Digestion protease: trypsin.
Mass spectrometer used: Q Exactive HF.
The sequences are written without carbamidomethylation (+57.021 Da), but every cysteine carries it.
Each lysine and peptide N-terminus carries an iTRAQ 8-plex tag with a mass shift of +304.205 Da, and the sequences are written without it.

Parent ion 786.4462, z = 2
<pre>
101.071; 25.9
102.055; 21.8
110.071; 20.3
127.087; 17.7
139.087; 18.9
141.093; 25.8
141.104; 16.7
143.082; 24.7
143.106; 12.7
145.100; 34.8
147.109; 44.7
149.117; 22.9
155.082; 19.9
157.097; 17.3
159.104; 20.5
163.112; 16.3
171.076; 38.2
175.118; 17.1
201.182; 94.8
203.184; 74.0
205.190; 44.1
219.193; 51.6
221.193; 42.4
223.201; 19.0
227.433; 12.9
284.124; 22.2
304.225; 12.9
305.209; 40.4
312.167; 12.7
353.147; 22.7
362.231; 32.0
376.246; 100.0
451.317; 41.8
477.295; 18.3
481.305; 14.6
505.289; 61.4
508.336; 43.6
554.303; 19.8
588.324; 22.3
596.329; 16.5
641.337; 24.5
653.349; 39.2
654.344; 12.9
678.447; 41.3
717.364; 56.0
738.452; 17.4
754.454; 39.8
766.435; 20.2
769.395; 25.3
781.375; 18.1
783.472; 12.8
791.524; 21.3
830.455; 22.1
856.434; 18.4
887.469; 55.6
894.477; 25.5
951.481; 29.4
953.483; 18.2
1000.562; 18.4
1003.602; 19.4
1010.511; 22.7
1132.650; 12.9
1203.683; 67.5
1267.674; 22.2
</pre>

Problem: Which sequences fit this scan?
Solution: AEM[Oxidation]ELGLGK
How sure: firm

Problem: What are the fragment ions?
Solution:
| m/z | ion |
|---|---|
| 102.055 | immonium E |
| 305.209 | whole tag |
| 376.246 | b1 |
| 451.317 | y1 |
| 477.295 | a2 |
| 505.289 | b2 |
| 508.336 | y2 |
| 588.324 | b3-CH4SO |
| 678.447 | y4 |
| 717.364 | b4-CH4SO |
| 781.375 | b4 |
| 791.524 | y5 |
| 830.455 | b5-CH4SO |
| 887.469 | b6-CH4SO |
| 951.481 | b6 |
| 1000.562 | b7-CH4SO |
| 1003.602 | y7-CH4SO |
| 1132.650 | y8-CH4SO |

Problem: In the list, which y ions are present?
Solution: y1, y2, y4 and y5.